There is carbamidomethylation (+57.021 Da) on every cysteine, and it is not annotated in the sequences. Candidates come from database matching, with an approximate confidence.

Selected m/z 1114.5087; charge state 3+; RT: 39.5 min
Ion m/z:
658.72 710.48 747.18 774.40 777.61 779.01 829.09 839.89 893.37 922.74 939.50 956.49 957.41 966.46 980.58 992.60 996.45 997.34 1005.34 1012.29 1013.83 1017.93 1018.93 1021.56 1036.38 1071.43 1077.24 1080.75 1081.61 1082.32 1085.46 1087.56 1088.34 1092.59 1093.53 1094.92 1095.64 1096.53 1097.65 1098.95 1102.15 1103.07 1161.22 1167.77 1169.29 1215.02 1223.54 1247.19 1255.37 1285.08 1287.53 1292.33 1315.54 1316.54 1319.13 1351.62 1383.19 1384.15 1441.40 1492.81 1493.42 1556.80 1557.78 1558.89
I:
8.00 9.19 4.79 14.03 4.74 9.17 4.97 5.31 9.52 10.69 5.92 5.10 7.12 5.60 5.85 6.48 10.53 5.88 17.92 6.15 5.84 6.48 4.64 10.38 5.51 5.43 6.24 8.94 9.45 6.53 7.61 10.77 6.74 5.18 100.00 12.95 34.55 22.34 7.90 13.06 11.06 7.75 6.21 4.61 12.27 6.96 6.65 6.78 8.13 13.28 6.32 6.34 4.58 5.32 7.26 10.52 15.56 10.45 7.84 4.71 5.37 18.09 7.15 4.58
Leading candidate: unassigned

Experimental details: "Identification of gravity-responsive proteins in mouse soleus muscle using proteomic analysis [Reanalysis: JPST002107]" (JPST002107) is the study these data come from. The sample was taken from Mus musculus. Conditions of this sample: strain: C57BL/6J; material: soleus muscle; treatment: hypergravity. Digestion: trypsin. Acquisition instrument: LTQ Orbitrap Elite. Fragment m/z values are accurate only to about 0.5.